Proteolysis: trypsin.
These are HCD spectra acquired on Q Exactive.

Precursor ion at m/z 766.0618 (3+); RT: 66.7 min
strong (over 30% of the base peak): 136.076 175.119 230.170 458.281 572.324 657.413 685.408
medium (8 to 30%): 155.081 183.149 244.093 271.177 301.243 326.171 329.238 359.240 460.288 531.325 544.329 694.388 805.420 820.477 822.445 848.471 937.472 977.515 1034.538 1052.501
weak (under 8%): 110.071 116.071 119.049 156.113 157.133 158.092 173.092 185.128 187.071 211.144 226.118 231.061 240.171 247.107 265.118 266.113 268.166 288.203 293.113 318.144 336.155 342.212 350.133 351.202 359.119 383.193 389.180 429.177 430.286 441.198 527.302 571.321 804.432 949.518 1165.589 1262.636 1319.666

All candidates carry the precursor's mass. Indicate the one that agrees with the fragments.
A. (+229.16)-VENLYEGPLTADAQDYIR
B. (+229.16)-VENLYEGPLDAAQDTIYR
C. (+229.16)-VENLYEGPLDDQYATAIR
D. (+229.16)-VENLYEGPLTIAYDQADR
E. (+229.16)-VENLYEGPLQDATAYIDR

C, which is (+229.16)-VENLYEGPLDDQYATAIR.

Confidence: confident, 99%
Fragment assignments: 136.076: immonium Y, 155.081: internal GP, 157.133: internal AI-28, 158.092: y1-17, 173.092: internal AT, 175.119: y1, 183.149: internal PL-28, 185.128: internal AI, 187.071: internal EG, 211.144: internal PL, 230.170: cleaved tag, 231.061: internal DD, 244.093: internal EN, 265.118: internal YE-28, 268.166: internal GPL, 271.177: y2-17, 288.203: y2, 293.113: internal YE, 301.243: a1, 318.144: internal YAT-18, 326.171: internal PLD, 329.238: b1, 336.155: internal YAT, 342.212: y3-17, 350.133: internal YEG, 359.119: internal DDQ, 359.240: y3, 383.193: internal GPLD, 430.286: a2, 441.198: internal PLDD, 458.281: b2, 460.288: y4, 531.325: y5, 544.329: a3, 572.324: b3, 657.413: a4, 685.408: b4, 694.388: y6, 804.432: y7-18, 805.420: y7-17, 820.477: a5, 822.445: y7, 848.471: b5, 937.472: y8, 949.518: a6, 977.515: b6, 1034.538: b7, 1052.501: y9, 1165.589: y10, 1262.636: y11, 1319.666: y12